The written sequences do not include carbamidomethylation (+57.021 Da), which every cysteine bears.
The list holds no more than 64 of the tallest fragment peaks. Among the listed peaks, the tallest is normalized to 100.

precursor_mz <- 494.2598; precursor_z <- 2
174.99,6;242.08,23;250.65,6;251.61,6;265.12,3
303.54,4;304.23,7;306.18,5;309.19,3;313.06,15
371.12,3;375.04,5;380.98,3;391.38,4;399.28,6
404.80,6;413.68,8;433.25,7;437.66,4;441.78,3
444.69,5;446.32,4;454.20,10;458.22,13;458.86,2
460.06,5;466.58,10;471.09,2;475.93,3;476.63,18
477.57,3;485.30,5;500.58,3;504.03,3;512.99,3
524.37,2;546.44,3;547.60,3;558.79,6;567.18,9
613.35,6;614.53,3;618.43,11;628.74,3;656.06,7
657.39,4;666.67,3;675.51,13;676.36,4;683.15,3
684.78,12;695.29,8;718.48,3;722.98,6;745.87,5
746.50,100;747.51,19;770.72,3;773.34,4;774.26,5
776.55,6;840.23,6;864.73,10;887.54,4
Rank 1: LQAELEER - confident, 99%
PTMs: none
Formula: C41H70N12O16
Bonds covered: 5 of 7
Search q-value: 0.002
Protein: Nucleoid-associated protein ACWI_25740 (ACWI_25740, A0A1F2PGD7)
Organism: Acetobacterium wieringae
Labelled peaks: 304.23 y2 +ER; 433.25 y3 +E; 546.44 y4 +L; 675.51 y5 +E; 746.50 y6 +A; 242.08 b2 +LQ; 313.06 b3 +A; 657.39 y5-H2O; 676.36 y5 13C; 747.51 y6 13C

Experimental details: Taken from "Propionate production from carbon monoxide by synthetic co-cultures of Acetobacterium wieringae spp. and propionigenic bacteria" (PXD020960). Species listed for the study: Acetobacterium wieringae and Anaerotignum neopropionicum DSM 3847. Sample conditions: strain: Acetobacterium wieringae strain JM + Anaerotignum neopropionicum DSM 3847; material: cell pellet; treatment: carbon monoxide with 20 mM acetate; medium: basal medium with 1 mM formate, 0.1 g/L yeast extract, 20 mM acetate, CO/N2/CO2 (50:30:20) headspace; time: day 15; extract: SDS lysate, in-gel trypsin digest; fraction: gel slice 4. Protein cleavage by trypsin. Fragmentation: CID; instrument: LTQ Orbitrap. Expect fragment mass errors of up to 0.5 m/z.